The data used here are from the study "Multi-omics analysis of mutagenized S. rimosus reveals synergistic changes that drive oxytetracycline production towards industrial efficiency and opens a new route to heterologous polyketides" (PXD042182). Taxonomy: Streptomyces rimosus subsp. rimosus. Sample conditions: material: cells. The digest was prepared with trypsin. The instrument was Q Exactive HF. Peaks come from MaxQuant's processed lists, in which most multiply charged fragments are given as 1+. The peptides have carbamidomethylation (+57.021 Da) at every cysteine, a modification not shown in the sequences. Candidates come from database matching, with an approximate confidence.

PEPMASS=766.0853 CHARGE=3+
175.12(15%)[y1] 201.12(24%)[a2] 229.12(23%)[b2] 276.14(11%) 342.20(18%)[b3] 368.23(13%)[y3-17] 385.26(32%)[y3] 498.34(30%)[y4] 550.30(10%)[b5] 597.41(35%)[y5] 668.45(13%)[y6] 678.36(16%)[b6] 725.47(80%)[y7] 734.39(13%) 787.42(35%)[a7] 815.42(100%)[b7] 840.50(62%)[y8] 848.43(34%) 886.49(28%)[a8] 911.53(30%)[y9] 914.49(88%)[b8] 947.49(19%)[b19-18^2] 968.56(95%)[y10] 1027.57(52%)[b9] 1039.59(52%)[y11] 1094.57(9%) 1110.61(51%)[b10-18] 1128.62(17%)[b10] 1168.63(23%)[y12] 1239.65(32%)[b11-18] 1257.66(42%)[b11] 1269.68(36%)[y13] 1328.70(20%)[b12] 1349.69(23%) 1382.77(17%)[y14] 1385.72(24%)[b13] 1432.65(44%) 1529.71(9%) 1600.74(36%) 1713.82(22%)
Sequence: DLLAHQHVLTEAGADGAVLPLR (secure, 99%)
Modifications: none; Chemical formula: C101H166N30O31; Theoretical neutral mass: 2295.2335 Da; Precursor mass error: +0.2 ppm; Share of listed intensity explained: 85%; Cleavages seen: 18 of 21; From protein: Gas vesicle synthesis protein GvpL/GvpF (SRIMR7_32510, A0ABY3ZAT2); Location: 55-76; Species: Streptomyces rimosus; Order taken from the database: D1-L2, A4-H5, P20-L21